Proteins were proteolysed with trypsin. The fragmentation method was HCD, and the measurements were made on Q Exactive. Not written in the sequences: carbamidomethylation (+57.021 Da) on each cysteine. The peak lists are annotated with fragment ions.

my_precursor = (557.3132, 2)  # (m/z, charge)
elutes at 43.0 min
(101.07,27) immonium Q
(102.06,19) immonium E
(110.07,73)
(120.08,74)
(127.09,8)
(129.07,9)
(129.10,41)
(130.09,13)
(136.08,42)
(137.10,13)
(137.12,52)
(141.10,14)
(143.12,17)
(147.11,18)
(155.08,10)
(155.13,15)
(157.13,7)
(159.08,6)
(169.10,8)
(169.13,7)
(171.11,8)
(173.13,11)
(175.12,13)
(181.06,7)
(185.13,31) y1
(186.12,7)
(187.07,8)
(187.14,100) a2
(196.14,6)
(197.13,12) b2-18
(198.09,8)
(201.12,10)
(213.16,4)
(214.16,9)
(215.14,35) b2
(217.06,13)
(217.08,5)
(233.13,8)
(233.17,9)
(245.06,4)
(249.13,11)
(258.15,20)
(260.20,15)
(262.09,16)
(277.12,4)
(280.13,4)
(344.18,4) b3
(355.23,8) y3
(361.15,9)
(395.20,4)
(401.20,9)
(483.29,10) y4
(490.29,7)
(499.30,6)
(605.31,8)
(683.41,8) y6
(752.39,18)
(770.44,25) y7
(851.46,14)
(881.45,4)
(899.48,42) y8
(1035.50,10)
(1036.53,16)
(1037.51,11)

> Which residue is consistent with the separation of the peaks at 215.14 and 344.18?
They sit 129.04 apart, and that matches glutamate (E) (residue mass 129.04).

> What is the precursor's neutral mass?
1112.612 Da [(m/z − 1.00728) × 2].

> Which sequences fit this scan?
TLESSIQGLR[+10.0083], 0.99

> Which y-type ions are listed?
y1, y3, y4, y6, y7 and y8.

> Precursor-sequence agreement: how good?
The m/z calculates to 557.3105, so the error is +4.8 ppm.

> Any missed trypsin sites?
The peptide contains none.